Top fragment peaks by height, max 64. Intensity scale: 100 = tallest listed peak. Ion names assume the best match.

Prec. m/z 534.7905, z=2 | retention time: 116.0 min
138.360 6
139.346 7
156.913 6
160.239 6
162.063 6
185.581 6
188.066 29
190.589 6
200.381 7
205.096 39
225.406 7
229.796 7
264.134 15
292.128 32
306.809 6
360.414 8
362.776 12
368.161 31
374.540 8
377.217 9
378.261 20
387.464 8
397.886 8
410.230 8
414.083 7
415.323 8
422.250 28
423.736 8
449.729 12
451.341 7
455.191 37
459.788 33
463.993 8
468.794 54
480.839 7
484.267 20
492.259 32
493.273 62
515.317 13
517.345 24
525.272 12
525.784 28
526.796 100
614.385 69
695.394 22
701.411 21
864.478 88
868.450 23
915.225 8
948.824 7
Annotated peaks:
y1 +W: 205.096
y2 +Y: 368.161
y3 +S: 455.191
y7: 868.450
b5: 515.317
b6 +V: 614.385
b7 +S: 701.411
b8 +Y: 864.478
b8-H2O++: 423.736
parent-H2O++: 525.784
Candidate peptides:
#1 SIKSVVSYW [99%]
Molecular formula: C51H77N11O14
Calculated mass: 1067.5651 Da
Error: +1.2 ppm
Share of listed intensity explained: 34%
Bonds covered: 5 of 8
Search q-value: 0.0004
Observed mass: 1067.566 Da
Order taken from the database: S1-I2, K3-V5

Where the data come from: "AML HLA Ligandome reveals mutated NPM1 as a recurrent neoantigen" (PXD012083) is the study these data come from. The sample was sourced from Homo sapiens. Experimental condition: material: peripheral blood mononuclear cells; clinical group: acute myeloid leukemia; extract: HLA-bound peptides (immunoprecipitation). Digestion enzyme: none used. Method used for fragmentation: CID.